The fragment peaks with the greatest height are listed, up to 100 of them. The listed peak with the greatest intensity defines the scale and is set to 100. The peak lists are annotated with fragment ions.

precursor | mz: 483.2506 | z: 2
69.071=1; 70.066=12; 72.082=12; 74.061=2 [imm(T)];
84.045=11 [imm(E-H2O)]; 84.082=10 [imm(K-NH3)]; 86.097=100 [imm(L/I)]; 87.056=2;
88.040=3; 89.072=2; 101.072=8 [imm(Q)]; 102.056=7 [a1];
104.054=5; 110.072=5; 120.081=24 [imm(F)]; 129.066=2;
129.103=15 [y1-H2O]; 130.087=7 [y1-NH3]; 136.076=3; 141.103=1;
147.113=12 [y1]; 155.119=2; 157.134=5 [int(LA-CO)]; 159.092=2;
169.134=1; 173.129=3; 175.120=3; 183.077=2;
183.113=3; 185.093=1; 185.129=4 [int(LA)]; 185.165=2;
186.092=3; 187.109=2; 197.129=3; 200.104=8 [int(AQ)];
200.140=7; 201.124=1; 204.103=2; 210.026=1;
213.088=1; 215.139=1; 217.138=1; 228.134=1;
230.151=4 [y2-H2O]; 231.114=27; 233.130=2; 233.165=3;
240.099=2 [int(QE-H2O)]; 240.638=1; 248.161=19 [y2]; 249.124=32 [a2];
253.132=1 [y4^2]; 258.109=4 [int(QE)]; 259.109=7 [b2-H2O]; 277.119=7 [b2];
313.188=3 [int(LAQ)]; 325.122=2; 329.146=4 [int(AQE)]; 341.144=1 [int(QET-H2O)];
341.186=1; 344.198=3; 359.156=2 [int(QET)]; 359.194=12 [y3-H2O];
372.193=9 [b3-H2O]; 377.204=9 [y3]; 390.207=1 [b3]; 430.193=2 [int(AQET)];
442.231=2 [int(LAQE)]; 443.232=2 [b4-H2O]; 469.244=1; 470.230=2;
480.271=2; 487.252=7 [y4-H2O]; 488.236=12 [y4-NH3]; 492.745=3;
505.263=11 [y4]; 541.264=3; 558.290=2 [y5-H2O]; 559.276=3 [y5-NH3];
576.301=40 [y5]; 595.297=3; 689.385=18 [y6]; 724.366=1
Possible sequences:
- EFLAQETK: very strong, 99%
Mods: none; Molecular formula: C43H68N10O15; Precursor error: +0.1 ppm; Protein: Oxidoreductase (FUG_LOCUS18660, A0A2H3GMG6); Residues: 105-112; Neutral mass: 964.487 Da; Residues whose order the peaks leave open: E1-F2

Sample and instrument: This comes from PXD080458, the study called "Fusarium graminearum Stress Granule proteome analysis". The specimen is from Fusarium graminearum. Sample conditions: extract: stress granule-enriched fraction. For digestion, trypsin was used. The experiment used Q Exactive as its mass spectrometer.